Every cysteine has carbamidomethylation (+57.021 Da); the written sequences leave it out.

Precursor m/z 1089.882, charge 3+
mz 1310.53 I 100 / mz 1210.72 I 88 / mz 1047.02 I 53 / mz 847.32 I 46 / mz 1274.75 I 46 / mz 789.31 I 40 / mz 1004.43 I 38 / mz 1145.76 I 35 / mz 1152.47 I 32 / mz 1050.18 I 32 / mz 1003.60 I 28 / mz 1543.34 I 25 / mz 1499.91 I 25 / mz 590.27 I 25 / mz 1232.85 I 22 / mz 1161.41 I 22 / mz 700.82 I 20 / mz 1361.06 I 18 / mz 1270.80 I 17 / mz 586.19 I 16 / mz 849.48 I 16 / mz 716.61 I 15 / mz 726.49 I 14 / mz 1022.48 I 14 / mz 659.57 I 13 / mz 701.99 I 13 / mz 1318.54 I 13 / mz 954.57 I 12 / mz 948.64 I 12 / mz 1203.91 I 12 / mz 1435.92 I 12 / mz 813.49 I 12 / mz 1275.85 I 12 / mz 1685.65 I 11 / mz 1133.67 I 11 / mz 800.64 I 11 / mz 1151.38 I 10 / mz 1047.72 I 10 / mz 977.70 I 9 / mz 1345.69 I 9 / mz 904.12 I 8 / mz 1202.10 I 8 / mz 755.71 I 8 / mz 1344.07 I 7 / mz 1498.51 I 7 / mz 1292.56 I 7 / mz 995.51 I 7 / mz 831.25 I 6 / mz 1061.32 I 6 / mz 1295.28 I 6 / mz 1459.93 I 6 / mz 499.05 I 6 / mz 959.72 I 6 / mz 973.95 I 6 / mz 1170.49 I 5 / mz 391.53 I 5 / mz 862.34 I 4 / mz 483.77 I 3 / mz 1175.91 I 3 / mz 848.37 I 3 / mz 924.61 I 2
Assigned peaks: 847.32 y14++, 849.48 y7+, 1003.60 y17++, 1047.02 y18++, 1145.76 b21++, 1161.41 y20++, 1210.72 y21++, 1274.75 y22++, 1310.53 y23++, 1435.92 y12+
ID: GLTDNFAEVQ[Deamidated]VSVVDCPDLTKEPFTFPIK [tentative, 40%]; or GLTDNFAEVQVSVVDCPDLTKEPFTFPIK isolated at M+1 [tentative, 40%]
Measured neutral mass: 3266.624 Da

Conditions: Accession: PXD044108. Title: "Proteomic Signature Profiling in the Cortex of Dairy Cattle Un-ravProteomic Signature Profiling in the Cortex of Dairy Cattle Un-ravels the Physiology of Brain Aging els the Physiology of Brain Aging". The sample was taken from Bos taurus. The proteins underwent trypsin digestion. Instrument: LTQ Orbitrap; fragmentation: CID. Expect fragment mass errors of up to 0.5 m/z.